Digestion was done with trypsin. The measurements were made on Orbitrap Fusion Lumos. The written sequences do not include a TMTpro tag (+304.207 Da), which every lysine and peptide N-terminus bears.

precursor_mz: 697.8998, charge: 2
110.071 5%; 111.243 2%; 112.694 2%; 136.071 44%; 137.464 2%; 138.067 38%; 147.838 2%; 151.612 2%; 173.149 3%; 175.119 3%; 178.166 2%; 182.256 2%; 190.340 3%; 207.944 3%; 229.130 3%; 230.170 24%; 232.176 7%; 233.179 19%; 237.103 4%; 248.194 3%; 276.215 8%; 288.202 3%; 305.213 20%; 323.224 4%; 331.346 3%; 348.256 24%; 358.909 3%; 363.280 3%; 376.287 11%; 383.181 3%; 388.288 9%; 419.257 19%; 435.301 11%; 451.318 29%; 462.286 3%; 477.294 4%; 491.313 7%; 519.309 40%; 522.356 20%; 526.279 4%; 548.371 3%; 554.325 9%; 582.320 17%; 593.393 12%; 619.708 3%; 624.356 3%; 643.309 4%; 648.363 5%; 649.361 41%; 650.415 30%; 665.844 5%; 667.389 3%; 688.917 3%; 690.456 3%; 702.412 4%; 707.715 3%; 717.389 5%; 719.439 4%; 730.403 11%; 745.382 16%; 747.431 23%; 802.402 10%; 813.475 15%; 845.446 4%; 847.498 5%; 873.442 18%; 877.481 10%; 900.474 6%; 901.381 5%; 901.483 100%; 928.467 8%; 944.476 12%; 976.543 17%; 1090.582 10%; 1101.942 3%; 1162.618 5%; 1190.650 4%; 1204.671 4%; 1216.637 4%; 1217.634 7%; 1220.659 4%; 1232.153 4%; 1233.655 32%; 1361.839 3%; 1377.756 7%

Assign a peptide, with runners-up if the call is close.
NYYGAAK (almost certain)

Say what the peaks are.
| m/z | ion |
|---|---|
| 451.32 | y1 |
| 522.36 | y2 |
| 593.39 | y3 |
| 650.42 | y4 |
| 813.48 | y5 |
| 976.54 | y6 |
| 419.26 | b1 |
| 582.32 | b2 |
| 745.38 | b3 |
| 802.40 | b4 |
| 873.44 | b5 |
| 944.48 | b6 |
| 554.33 | a2 |
| 717.39 | a3 |
| 845.45 | a5 |
| 305.21 | intact tag |